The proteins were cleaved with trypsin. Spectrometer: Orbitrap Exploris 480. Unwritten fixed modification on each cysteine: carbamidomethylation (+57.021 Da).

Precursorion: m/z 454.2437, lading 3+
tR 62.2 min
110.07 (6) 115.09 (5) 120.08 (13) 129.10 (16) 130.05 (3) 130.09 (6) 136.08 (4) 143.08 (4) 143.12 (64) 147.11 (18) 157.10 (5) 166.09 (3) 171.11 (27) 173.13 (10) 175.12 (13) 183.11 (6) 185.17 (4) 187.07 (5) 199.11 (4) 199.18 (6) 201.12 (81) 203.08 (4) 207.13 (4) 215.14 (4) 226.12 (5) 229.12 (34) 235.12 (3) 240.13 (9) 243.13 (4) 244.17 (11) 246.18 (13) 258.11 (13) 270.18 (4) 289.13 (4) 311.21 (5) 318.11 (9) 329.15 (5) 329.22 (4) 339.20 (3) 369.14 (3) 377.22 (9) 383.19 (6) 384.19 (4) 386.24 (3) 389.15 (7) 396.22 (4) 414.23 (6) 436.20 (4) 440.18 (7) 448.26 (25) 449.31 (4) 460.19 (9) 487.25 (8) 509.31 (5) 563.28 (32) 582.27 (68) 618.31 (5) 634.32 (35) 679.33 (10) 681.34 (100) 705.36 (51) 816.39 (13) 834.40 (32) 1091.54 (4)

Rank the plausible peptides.
1) GLVGSIEAADAMVK: 0.99

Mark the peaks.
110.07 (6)[?] 115.09 (5)[?] 120.08 (13)[?] 129.10 (16)[y1-18] 130.05 (3)[?] 130.09 (6)[y1-17] 136.08 (4)[?] 143.08 (4)[?] 143.12 (64)[a2] 147.11 (18)[y1] 157.10 (5)[?] 166.09 (3)[?] 171.11 (27)[b2] 173.13 (10)[?] 175.12 (13)[?] 183.11 (6)[?] 185.17 (4)[?] 187.07 (5)[?] 199.11 (4)[?] 199.18 (6)[?] 201.12 (81)[?] 203.08 (4)[?] 207.13 (4)[?] 215.14 (4)[?] 226.12 (5)[?] 229.12 (34)[?] 235.12 (3)[?] 240.13 (9)[?] 243.13 (4)[?] 244.17 (11)[?] 246.18 (13)[y2] 258.11 (13)[internal-AAD] 270.18 (4)[b3] 289.13 (4)[?] 311.21 (5)[?] 318.11 (9)[internal-DAM] 329.15 (5)[internal-AADA] 329.22 (4)[?] 339.20 (3)[?] 369.14 (3)[?] 377.22 (9)[y3] 383.19 (6)[?] 384.19 (4)[?] 386.24 (3)[a5] 389.15 (7)[internal-ADAM] 396.22 (4)[b5-18] 414.23 (6)[b5] 436.20 (4)[?] 440.18 (7)[?] 448.26 (25)[y4] 449.31 (4)[?] 460.19 (9)[?] 487.25 (8)[?] 509.31 (5)[b6-18] 563.28 (32)[y5] 582.27 (68)[?] 618.31 (5)[?] 634.32 (35)[y6] 679.33 (10)[?] 681.34 (100)[?] 705.36 (51)[y7] 816.39 (13)[y8-18] 834.40 (32)[y8] 1091.54 (4)[y11]

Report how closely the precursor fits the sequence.
Calculated m/z: 454.2429; error: +1.8 ppm.